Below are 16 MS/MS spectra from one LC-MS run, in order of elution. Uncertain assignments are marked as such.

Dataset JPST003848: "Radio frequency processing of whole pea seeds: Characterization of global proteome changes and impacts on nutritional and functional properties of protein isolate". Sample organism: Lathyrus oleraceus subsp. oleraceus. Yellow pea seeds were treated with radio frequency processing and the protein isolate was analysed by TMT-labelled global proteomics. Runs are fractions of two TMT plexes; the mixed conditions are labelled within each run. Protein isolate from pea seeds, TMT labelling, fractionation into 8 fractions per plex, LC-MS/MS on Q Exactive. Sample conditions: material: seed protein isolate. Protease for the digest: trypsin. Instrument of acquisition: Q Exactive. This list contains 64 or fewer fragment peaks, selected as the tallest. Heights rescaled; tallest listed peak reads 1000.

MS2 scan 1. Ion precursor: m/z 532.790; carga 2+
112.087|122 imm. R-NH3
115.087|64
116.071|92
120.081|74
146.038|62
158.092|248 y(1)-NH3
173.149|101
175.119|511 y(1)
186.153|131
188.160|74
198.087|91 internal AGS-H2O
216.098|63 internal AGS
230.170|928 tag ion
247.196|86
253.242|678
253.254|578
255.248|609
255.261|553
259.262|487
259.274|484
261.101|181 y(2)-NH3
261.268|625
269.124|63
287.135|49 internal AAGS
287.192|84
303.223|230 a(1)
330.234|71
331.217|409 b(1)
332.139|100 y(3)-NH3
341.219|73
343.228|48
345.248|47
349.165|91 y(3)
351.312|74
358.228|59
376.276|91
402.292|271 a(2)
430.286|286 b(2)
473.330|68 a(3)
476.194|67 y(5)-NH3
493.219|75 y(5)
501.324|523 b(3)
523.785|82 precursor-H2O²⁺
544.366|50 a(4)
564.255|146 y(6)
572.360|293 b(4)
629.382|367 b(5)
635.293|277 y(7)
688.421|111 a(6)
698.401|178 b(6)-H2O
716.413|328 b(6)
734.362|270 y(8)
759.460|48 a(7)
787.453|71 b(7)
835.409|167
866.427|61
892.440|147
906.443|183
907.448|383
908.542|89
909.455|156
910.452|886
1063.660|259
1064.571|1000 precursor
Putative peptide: [+229.1629]-TVAAGSACR 90%

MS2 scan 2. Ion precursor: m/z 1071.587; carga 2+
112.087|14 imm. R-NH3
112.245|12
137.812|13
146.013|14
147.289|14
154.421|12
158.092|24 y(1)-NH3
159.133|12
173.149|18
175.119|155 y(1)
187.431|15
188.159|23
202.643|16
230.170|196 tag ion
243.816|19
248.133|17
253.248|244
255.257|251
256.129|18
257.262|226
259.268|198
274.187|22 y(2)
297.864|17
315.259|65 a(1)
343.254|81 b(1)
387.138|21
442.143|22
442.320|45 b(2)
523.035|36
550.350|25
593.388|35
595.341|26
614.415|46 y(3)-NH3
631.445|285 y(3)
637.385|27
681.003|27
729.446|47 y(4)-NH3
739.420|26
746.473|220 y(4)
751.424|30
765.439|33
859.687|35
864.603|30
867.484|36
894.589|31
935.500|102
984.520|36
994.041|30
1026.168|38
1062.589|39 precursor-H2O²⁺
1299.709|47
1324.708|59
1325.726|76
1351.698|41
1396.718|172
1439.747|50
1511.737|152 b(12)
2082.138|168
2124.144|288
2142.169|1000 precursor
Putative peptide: (+229.16)-IVNSQGNAVFDDK(+229.16)VR plus a sodium ion in place of a proton (+21.982 Da), site not determined 40%; anything else 60%

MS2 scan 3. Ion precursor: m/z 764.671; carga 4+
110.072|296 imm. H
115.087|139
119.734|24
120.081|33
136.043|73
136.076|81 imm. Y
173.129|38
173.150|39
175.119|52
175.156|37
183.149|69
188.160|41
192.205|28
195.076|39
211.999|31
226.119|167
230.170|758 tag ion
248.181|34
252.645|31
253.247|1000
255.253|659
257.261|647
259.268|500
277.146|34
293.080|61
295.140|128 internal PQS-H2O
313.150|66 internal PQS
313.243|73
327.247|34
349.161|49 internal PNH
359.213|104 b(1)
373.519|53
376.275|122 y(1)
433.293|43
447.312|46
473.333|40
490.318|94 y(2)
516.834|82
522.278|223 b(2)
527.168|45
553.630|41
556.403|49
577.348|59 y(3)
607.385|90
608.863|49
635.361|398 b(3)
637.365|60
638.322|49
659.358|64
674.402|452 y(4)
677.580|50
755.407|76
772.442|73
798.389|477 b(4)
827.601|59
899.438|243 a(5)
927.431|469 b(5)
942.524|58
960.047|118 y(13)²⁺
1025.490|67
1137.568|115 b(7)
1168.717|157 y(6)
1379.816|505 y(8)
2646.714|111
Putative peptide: (+229.16)-EYLM(+31.99)EPLPQSINPNHK(+229.16)PSNK(+229.16) 90%
Modified residues: a TMT 6/10/11-plex tag on the N-terminus, dioxidation on M4, a TMT 6/10/11-plex tag on K16 and a TMT 6/10/11-plex tag on K20
Explained intensity: 49%
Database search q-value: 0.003
Order not shown by the fragments: P6-L7, P8-N12, P13-N14, H15-K16

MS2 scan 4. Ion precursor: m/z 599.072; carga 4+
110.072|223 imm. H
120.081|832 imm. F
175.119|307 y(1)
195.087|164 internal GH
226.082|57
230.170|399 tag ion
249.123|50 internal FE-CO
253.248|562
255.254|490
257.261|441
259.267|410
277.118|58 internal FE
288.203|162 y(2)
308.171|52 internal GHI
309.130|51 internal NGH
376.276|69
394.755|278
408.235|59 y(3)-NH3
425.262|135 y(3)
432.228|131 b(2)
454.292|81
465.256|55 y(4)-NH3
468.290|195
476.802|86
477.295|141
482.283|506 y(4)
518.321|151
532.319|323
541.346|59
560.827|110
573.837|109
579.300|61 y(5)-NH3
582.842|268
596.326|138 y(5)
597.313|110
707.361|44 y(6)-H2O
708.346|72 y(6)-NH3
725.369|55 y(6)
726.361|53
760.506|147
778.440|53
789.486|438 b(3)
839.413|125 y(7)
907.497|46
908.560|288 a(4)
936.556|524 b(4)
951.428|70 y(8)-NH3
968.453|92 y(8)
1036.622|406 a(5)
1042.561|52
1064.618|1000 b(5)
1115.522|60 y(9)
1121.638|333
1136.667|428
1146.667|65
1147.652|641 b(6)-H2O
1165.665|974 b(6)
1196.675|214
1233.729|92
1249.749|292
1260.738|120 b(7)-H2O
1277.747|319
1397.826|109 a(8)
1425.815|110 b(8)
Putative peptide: (+229.16)-SN(+0.98)K(+229.16)FQTLFENENGHIR 80%; (+229.16)-SNK(+229.16)FQTLFENENGHIR via the M+1 peak 10%
Either deamidation, or the instrument picked a heavier isotope.

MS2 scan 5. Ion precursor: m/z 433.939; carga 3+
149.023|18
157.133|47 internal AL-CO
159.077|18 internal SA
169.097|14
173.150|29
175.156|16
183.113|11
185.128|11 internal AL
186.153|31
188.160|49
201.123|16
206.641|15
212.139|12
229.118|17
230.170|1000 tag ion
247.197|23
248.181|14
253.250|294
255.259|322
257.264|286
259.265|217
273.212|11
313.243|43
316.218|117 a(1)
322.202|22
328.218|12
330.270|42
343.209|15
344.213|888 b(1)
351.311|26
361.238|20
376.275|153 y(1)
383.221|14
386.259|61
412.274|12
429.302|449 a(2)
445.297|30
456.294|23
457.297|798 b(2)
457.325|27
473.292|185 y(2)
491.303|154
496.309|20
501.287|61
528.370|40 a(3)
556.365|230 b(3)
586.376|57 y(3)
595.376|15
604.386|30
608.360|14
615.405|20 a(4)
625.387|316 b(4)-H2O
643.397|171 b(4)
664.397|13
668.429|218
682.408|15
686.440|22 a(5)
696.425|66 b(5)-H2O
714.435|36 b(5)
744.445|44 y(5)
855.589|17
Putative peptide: (+229.16)-NIVSALD(-18.01)K(+229.16) 75%; anything else 25%

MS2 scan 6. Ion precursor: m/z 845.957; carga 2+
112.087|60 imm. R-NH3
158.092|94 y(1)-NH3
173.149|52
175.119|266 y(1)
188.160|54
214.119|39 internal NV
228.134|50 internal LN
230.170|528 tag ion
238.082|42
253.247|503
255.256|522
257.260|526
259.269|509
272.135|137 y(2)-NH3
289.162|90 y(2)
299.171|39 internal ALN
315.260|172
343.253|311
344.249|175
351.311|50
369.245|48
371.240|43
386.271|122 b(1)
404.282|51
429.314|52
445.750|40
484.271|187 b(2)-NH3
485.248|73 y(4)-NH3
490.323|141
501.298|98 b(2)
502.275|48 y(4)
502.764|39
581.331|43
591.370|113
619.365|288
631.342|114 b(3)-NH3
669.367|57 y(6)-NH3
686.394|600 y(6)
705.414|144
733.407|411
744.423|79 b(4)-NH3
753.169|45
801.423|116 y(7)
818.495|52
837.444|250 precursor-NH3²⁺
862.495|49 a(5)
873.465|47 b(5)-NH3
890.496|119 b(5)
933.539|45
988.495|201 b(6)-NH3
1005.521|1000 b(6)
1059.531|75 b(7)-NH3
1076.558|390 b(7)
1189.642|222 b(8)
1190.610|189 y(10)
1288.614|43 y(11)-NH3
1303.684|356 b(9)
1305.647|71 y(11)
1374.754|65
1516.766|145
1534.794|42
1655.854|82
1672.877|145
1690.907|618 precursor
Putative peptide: (+229.16)-RDFLEDALNVNR 75%; anything else 25%

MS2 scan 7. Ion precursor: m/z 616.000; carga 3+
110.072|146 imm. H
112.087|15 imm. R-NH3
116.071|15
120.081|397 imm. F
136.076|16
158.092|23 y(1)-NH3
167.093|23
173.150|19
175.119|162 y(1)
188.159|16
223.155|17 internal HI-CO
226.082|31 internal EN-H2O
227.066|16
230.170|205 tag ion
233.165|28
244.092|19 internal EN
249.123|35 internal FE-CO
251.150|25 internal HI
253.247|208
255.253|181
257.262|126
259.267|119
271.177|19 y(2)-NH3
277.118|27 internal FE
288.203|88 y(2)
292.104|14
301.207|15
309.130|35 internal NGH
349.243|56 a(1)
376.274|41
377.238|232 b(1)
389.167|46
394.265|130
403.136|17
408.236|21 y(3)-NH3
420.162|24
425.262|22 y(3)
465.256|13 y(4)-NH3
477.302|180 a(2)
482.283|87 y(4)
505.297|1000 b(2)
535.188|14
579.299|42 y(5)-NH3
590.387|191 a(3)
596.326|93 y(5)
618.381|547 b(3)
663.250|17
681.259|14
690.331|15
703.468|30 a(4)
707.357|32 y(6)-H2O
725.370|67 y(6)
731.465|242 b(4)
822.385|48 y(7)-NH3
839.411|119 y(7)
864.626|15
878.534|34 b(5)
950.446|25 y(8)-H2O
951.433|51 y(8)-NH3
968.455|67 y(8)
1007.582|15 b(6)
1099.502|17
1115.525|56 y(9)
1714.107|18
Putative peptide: (+229.16)-FQLLFENENGHIR 75%; anything else 25%

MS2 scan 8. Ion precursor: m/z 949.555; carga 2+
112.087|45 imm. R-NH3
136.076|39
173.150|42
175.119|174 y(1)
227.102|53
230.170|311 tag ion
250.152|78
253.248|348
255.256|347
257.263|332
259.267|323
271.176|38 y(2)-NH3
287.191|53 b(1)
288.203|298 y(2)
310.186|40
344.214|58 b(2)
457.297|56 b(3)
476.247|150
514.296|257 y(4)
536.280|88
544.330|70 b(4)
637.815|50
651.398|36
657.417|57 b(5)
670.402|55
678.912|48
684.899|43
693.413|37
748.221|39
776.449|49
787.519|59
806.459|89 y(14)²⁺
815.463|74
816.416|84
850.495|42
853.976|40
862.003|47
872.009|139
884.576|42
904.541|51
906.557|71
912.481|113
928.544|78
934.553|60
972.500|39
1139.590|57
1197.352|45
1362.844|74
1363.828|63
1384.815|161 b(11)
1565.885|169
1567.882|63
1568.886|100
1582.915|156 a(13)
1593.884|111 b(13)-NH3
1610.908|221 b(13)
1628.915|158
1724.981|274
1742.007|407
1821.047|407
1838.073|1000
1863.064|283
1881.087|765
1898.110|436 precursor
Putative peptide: (+229.16)-GGLSLIRPPLEPEIR with a sodium ion in place of a proton (+21.982 Da); the site is not settled 90%

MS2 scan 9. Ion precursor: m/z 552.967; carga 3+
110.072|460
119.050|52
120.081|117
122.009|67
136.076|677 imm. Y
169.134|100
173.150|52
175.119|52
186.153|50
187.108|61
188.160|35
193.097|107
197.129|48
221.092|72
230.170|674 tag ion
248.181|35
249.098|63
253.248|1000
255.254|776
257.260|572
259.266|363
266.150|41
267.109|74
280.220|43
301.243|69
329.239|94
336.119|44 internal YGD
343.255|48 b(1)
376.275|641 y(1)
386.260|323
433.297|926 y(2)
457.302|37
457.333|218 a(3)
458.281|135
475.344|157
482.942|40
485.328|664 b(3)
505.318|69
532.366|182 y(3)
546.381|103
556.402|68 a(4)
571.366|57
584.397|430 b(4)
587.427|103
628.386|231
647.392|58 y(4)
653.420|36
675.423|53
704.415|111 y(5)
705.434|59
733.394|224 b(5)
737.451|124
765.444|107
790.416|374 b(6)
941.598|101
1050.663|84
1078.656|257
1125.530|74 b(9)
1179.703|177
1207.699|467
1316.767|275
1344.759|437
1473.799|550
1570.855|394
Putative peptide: [+229.1629]-IAAVC[+45.9877]GYGDVGK[+229.1629] 40%; anything else 60%

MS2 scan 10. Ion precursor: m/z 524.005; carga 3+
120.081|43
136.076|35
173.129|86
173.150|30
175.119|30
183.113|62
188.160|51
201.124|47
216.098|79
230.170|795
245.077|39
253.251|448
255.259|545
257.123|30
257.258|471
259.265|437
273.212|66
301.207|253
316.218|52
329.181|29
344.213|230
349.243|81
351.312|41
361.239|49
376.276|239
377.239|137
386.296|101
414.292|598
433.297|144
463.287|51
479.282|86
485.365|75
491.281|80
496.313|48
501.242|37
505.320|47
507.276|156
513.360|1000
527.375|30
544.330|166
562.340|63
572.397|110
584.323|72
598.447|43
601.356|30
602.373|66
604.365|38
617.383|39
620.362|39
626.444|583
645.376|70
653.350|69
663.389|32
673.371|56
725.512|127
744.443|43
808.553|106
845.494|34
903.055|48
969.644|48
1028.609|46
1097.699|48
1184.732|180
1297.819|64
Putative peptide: none found

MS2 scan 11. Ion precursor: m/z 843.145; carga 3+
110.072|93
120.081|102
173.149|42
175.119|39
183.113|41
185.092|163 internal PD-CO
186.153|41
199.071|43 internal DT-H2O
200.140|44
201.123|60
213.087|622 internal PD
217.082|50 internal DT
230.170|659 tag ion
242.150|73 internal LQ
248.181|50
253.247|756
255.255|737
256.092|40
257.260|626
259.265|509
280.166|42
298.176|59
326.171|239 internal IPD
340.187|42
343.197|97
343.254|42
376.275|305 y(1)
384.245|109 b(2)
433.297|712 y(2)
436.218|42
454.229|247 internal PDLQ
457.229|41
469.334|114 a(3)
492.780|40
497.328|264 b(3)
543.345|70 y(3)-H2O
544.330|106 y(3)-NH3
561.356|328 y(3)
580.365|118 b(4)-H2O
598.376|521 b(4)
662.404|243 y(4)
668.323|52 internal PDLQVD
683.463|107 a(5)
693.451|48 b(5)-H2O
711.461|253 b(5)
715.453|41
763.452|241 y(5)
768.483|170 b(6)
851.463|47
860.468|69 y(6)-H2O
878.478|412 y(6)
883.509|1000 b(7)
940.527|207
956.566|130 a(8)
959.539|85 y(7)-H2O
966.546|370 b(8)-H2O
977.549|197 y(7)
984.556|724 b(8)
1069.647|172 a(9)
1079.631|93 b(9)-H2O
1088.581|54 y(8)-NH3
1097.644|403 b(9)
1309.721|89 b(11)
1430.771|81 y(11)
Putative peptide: (+229.16)-PGLTIGDTIPDLQVDTTQGK(+229.16) 99%
Modified residues: a TMT 6/10/11-plex tag on the N-terminus and a TMT 6/10/11-plex tag on K20
Explained intensity: 71%
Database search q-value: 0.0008
Order not shown by the fragments: P1-G2, P10-D11, L12-Q13

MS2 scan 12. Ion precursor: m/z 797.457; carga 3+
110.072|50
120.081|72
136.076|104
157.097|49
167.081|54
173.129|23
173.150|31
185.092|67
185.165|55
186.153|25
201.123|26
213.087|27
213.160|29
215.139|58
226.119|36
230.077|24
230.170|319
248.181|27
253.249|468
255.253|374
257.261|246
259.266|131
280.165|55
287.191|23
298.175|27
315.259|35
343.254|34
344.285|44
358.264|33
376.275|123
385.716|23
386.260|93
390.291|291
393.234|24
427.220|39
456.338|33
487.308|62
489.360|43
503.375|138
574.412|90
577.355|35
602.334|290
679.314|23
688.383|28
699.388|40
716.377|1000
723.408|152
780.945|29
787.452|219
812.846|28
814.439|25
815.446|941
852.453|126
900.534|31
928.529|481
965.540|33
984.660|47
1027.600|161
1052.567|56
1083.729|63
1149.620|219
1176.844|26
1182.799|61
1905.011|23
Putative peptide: none found

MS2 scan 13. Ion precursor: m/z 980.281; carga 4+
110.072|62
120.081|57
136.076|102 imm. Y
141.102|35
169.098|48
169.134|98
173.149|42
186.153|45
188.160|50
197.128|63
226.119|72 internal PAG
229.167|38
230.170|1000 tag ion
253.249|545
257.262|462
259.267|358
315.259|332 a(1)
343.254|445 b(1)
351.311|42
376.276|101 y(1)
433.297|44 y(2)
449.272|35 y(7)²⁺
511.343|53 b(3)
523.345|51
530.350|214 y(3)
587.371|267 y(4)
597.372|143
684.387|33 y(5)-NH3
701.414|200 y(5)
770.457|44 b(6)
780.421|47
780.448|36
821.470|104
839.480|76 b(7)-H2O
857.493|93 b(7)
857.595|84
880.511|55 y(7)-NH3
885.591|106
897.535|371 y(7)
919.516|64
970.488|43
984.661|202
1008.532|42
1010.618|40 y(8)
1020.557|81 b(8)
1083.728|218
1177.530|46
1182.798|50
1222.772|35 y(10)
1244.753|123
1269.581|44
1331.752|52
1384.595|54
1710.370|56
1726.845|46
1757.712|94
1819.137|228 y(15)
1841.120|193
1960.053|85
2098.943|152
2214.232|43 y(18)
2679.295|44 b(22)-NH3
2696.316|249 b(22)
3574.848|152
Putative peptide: (+229.16)-LPAGTTSYLVNQDDEEDLRLVDLVIPVNGPGK(+229.16) with a sodium ion in place of a proton (+21.982 Da) (unlocalised) 40%; anything else 60%

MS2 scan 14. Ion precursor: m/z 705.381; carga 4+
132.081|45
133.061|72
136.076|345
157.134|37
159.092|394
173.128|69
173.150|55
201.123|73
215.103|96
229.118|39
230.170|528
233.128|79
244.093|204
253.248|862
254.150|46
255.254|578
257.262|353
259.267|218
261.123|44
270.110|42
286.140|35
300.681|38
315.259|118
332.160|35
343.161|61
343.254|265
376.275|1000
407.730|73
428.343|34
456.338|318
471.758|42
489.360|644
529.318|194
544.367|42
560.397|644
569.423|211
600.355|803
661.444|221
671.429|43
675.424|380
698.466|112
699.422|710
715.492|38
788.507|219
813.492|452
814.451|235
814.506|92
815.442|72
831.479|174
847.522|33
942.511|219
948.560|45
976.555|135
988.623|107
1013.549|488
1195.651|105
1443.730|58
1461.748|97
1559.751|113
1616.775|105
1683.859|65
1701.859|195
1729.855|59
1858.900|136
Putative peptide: no confident match

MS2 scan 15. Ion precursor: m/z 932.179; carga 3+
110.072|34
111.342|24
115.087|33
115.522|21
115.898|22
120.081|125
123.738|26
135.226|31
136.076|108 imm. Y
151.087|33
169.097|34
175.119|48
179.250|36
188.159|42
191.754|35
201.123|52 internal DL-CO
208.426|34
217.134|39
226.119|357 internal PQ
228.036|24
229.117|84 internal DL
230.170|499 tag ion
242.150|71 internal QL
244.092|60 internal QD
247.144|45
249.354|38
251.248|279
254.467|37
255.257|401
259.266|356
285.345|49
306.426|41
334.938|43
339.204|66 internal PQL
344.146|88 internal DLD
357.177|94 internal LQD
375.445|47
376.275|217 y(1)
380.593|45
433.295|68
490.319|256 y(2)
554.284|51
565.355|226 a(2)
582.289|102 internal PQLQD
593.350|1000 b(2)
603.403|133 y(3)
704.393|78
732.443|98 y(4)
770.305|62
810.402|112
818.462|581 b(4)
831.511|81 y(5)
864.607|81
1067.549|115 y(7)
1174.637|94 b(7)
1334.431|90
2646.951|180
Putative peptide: [+229.1629]-K[+72.0211]YPQLQDLDILVSC[+45.9877]VEINK[+229.1629] 40%; anything else 60%

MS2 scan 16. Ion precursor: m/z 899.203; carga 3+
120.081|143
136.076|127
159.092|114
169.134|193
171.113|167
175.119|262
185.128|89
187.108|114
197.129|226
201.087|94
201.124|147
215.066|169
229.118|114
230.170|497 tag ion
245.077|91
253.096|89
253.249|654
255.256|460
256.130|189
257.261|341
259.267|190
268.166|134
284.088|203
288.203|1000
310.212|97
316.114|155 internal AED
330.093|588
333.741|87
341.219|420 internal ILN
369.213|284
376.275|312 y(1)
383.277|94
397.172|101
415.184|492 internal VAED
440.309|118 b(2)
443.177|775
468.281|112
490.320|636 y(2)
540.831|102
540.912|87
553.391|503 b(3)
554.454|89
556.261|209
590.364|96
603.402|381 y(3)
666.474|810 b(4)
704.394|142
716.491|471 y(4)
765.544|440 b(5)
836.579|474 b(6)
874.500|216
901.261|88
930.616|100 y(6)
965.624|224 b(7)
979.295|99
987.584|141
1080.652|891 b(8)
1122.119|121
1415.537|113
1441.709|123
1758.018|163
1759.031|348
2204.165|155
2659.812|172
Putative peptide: (+229.16)-PLLIVAEDVESDALATLILNK(+229.16) 99%
Modified residues: a TMT 6/10/11-plex tag on the N-terminus and a TMT 6/10/11-plex tag on K21
Explained intensity: 41%
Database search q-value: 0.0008
Order not shown by the fragments: P1-L2, V9-A15, T16-L17